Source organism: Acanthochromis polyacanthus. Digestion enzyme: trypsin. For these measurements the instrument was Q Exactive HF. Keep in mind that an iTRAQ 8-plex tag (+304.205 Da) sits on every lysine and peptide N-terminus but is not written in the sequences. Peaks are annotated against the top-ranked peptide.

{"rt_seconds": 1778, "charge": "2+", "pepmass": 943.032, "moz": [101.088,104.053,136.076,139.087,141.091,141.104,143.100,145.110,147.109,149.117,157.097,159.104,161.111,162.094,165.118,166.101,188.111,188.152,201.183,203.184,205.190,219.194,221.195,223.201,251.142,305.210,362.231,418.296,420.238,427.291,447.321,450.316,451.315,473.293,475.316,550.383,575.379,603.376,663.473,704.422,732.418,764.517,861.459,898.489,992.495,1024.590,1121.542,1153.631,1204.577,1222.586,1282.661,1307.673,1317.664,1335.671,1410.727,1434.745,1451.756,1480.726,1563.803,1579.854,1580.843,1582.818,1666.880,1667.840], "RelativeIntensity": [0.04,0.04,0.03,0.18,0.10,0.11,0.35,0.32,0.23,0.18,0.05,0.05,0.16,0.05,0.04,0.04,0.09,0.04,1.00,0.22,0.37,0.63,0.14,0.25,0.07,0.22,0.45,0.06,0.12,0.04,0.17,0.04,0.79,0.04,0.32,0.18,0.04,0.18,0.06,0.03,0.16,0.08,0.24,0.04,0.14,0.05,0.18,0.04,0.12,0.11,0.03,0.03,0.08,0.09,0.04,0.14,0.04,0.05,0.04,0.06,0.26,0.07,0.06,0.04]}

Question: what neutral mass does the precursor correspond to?
1884.049 Da, i.e. (m/z − 1.00728) × 2.

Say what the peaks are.
451.315 y_1
550.383 y_2
663.473 y_3
764.517 y_4
1024.590 y_6
1153.631 y_7
1410.727 y_9
362.231 b_1
475.316 b_2
603.376 b_3
732.418 b_4
861.459 b_5
992.495 b_6
1121.542 b_7
1222.586 b_8
1335.671 b_9
1434.745 b_10
1204.577 b_8-H2O
1317.664 b_9-H2O
447.321 a_2
575.379 a_3
704.422 a_4
1307.673 a_9
104.053 Imm-M
305.210 whole tag

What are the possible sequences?
#1 GIQEEMETLVK (high, 99%)

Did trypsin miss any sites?
Zero.

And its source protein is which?
Dihydropyrimidinase-related protein 2 (A0A3Q1GS24), residues 223 to 233 (other genes whose proteins hold it: 1).

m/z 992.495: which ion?
The peak at m/z 992.495 comes from b_6, that is, the first 6 residues (GIQEEM), charge 1+.